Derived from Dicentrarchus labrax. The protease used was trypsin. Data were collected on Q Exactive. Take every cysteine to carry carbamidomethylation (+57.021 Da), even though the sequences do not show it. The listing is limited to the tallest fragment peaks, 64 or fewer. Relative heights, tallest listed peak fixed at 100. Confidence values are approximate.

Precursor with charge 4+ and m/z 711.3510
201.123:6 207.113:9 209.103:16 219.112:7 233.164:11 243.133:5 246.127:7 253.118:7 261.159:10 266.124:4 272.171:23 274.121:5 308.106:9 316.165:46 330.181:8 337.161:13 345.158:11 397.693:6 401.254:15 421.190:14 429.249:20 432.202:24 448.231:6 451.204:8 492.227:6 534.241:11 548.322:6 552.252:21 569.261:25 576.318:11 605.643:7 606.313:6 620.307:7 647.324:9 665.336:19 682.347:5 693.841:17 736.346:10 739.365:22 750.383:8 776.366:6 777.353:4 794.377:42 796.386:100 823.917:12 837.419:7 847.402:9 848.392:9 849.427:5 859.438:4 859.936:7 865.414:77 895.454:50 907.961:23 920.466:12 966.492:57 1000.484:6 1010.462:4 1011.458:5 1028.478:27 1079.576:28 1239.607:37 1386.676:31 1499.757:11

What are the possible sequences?
AHQNTLEAYPAFLFCLAVGGLHCPR (almost certain)

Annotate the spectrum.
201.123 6 unassigned
207.113 9 unassigned
209.103 16 b2
219.112 7 int(AF)
233.164 11 int(FL-CO)
243.133 5 int(LE)
246.127 7 int(CL-CO)
253.118 7 unassigned
261.159 10 int(FL)
266.124 4 int(HQ)
272.171 23 y2
274.121 5 int(CL)
308.106 9 int(FC)
316.165 46 int(PAF)
330.181 8 unassigned
337.161 13 b3
345.158 11 int(CLA)
397.693 6 b7 2+
401.254 15 unassigned
421.190 14 int(LFC)
429.249 20 int(PAFL)
432.202 24 y3
448.231 6 y8 2+
451.204 8 b4
492.227 6 int(FCLA)
534.241 11 b5-H2O
548.322 6 unassigned
552.252 21 b5
569.261 25 y4
576.318 11 int(PAFLF)
605.643 7 y16 3+
606.313 6 unassigned
620.307 7 y11 2+
647.324 9 b6-H2O
665.336 19 b6
682.347 5 y5
693.841 17 y12 2+
736.346 10 int(PAFLFC)
739.365 22 y6
750.383 8 y13 2+
776.366 6 b7-H2O
777.353 4 b7-NH3
794.377 42 b7
796.386 100 y7
823.917 12 y14 2+
837.419 7 a8
847.402 9 b8-H2O
848.392 9 b8-NH3
849.427 5 unassigned
859.438 4 y15 2+
859.936 7 y15 2+ isotope
865.414 77 b8
895.454 50 y8
907.961 23 y16 2+
920.466 12 unassigned
966.492 57 y9
1000.484 6 a9
1010.462 4 b9-H2O
1011.458 5 b9-NH3
1028.478 27 b9
1079.576 28 y10
1239.607 37 y11
1386.676 31 y12
1499.757 11 y13